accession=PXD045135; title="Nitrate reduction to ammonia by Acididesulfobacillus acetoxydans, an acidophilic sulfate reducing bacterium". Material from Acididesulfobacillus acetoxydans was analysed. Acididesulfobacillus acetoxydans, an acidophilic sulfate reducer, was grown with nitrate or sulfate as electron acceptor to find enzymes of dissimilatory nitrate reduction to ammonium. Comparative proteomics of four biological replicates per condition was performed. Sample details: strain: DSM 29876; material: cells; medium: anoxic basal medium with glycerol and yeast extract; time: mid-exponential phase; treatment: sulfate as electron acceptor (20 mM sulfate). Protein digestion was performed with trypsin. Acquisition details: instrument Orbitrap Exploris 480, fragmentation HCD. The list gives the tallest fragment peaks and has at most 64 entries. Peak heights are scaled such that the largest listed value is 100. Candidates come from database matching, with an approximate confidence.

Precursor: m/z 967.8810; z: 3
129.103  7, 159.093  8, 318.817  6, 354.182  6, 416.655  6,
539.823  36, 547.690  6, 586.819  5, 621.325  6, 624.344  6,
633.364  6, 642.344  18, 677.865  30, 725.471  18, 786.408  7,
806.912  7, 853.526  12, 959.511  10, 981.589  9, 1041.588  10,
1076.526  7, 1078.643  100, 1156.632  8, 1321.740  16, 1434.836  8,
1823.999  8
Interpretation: IAGSDRVATAVNQALLGWPQGAPAVVLAR (0.90)
Molecular formula: C129H213N39O37 | Theoretical neutral mass: 2900.5985 Da | Error: +7.8 ppm | Share of listed intensity explained: 78% | Protein's organism: Acididesulfobacillus acetoxydans | Residues the ladder does not order: I1-V11, N12-Q13, G17-W18, G21-A22, P23-R29
Marked peaks: 725.471: y7; 853.526: y9; 981.589: y10; 1078.643: y11; 539.823: y11²⁺; 1321.740: y13; 1434.836: y14; 1041.588: b11; 642.344: b13²⁺; 677.865: b14²⁺; 1823.999: b18; 624.344: y12-NH3²⁺; 354.182: internal PQGA; 159.093: immonium W